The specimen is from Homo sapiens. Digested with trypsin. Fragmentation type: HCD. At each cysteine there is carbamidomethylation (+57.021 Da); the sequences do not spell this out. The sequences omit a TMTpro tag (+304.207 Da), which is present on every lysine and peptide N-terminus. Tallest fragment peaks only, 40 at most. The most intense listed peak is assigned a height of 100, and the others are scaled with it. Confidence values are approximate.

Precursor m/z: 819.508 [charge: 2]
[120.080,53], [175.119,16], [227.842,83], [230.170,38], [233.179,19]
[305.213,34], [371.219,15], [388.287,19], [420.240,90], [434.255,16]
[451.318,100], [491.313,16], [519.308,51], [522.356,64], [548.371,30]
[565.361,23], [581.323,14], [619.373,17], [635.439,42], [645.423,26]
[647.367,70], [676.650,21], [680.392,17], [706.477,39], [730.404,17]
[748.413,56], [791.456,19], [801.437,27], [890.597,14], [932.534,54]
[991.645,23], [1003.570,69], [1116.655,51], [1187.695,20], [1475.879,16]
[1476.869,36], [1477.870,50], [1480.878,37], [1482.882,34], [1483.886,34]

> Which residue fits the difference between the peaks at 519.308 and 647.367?
Peak-to-peak difference 128.059; matches glutamine (Q), residue mass 128.059.

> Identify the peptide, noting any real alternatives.
DVQTALALAK (confidence 0.99)

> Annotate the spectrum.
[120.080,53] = ?, [175.119,16] = ?, [227.842,83] = ?, [230.170,38] = ?, [233.179,19] = ?
[305.213,34] = intact tag, [371.219,15] = ?, [388.287,19] = ?, [420.240,90] = b1, [434.255,16] = ?
[451.318,100] = y1, [491.313,16] = a2, [519.308,51] = b2, [522.356,64] = y2, [548.371,30] = ?
[565.361,23] = ?, [581.323,14] = ?, [619.373,17] = a3, [635.439,42] = y3, [645.423,26] = ?
[647.367,70] = b3, [676.650,21] = ?, [680.392,17] = ?, [706.477,39] = y4, [730.404,17] = b4-H2O
[748.413,56] = b4, [791.456,19] = ?, [801.437,27] = b5-H2O, [890.597,14] = y6, [932.534,54] = b6
[991.645,23] = y7, [1003.570,69] = b7, [1116.655,51] = b8, [1187.695,20] = b9, [1475.879,16] = ?
[1476.869,36] = ?, [1477.870,50] = ?, [1480.878,37] = ?, [1482.882,34] = ?, [1483.886,34] = ?

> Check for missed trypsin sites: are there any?
No missed sites.